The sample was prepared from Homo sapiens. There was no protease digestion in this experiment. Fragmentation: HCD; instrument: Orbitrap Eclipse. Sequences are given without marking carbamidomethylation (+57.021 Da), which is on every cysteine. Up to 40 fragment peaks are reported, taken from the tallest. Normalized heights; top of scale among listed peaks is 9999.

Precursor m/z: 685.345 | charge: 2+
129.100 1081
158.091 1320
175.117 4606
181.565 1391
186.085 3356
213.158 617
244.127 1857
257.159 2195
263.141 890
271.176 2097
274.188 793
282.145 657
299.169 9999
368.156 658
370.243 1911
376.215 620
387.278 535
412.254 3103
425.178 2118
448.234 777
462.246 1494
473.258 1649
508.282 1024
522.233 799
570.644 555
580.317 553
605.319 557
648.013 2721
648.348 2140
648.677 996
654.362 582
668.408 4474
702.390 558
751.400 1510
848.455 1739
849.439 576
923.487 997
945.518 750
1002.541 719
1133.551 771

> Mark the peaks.
244.13 (y2), 368.16 (b3), 376.22 (y7++), 425.18 (b4), 473.26 (y9++), 522.23 (b5), 654.36 (y6), 751.40 (y7), 848.46 (y8), 945.52 (y9), 1002.54 (y10)

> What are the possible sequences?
{"[Gln->pyro-Glu]-QQQGPPPPQGKPQ": "99%"}

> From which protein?
Salivary acidic proline-rich phosphoprotein 1/2 (PRH1, P02810), residues 80 to 92.

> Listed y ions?
y2, y6, y7, y8, y9 and y10.